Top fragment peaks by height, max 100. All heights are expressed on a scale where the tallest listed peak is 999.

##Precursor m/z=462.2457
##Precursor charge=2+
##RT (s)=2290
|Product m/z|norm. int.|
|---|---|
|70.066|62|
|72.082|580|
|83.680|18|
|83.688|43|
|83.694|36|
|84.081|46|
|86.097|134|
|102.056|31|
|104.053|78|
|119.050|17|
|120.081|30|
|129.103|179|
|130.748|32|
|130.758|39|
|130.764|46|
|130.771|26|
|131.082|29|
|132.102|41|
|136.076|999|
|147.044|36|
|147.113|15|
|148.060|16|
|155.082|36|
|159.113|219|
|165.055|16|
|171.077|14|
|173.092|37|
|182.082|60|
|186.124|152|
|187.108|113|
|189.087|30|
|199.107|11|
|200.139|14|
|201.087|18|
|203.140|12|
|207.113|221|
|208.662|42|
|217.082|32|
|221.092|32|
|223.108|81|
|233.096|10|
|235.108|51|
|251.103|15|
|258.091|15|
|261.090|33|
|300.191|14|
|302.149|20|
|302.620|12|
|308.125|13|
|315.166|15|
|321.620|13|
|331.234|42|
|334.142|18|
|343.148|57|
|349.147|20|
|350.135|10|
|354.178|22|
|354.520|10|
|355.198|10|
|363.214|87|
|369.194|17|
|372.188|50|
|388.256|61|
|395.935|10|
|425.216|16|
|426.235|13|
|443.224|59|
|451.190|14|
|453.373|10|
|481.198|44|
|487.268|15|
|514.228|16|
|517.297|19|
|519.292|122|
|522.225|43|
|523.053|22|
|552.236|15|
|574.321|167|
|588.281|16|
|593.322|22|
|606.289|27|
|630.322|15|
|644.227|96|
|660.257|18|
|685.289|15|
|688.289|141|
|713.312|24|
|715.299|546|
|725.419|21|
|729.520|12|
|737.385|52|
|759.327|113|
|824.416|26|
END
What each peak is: y_1 +L at 132.102 | y_2 +A at 203.140 | y_3 +K at 331.234 | y_4 +G at 388.256 | y_5 +E at 517.297 | y_6 +G at 574.321 | y_7 +Y at 737.385 | y_7^2 at 369.194 | y_8 +S at 824.416 | b_2 +VS at 187.108 | a_2 at 159.113 | internal-GK at 186.124 | internal-KA at 200.139 | internal-YG at 221.092 | internal-SY-28 at 223.108 | internal-SY at 251.103 | internal-SYG at 308.125 | internal-EGK at 315.166 | internal-YGE at 350.135 | internal-GEGK at 372.188 | Imm-V at 72.082 | Imm-K-17 at 84.081 | Imm-L/I at 86.097 | Imm-E at 102.056 | Imm-Y at 136.076
Peptide matches:
1. VSYGEGKAL (prob. 99%)
Mods: none; Share of listed intensity explained: 49%; From protein: Ras-related protein Rap-2b (RAP2B, P61225); Protein positions: 126-134; Taxon: Homo sapiens; Neutral mass: 922.477 Da; Residues the ladder does not order: none

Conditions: Species of origin: Homo sapiens. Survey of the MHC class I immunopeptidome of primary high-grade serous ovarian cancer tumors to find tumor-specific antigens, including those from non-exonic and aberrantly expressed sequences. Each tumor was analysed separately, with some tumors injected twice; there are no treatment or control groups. Sample details: material: ovarian tumor tissue; clinical group: high-grade serous ovarian carcinoma; extract: MHC class I immunoprecipitated peptides (W6/32). The peptides were not produced by a protease digestion step. MS used: Q Exactive HF.